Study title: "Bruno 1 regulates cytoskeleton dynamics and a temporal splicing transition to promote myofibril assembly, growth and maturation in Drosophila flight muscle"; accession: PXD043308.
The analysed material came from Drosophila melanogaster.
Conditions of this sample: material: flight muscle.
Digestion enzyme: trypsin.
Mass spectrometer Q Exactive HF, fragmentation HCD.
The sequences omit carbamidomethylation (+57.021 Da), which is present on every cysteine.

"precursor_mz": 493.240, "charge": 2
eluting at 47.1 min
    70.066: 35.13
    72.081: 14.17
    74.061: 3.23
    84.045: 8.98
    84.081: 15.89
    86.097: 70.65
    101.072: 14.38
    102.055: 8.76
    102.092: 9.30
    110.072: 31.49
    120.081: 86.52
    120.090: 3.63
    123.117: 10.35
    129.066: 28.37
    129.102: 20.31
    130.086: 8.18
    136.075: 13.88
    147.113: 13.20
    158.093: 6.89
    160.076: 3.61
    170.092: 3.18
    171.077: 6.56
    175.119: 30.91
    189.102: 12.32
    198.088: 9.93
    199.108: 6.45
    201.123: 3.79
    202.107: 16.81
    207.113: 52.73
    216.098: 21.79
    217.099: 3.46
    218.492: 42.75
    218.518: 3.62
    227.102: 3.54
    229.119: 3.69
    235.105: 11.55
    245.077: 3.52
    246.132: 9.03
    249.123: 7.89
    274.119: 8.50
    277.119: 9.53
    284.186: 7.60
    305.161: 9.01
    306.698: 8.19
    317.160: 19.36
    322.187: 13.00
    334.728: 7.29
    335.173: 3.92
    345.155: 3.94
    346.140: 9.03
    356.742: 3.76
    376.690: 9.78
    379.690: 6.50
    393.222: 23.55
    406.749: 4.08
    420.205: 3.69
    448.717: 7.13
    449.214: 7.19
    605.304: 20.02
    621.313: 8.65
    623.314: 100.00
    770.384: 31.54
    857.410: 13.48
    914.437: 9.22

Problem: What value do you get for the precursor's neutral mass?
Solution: Subtract 1.00728 from the m/z and multiply the result by 2: 984.465 Da.

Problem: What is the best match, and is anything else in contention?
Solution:
* AGSFETAFR (firm, 99%)

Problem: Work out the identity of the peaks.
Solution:
immonium T: 74.061
immonium E-H2O: 84.045
a2: 101.072
immonium E: 102.055
immonium F: 120.081
b2: 129.066
y1-NH3: 158.093
y1: 175.119
b3-H2O: 198.088
int SF-CO: 207.113
b3: 216.098
int SF-H2O: 217.099
int SF: 235.105
int FE-CO: 249.123
int FE: 277.119
y2-NH3: 305.161
y2: 322.187
b4-H2O: 345.155
y6-H2O++: 376.690
y3: 393.222
y7-H2O++: 420.205
y8-H2O++: 448.717
y8-NH3++: 449.214
y5-H2O: 605.304
y5: 623.314
y6: 770.384
y7: 857.410
y8: 914.437

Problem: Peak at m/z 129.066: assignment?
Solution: The peak at m/z 129.066 comes from b2, that is, the first 2 residues (AG), charge 1+.

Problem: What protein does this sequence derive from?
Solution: Coatomer subunit alpha (alphaCOP, O77285), residues 943 to 951.

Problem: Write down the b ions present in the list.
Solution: b2 and b3.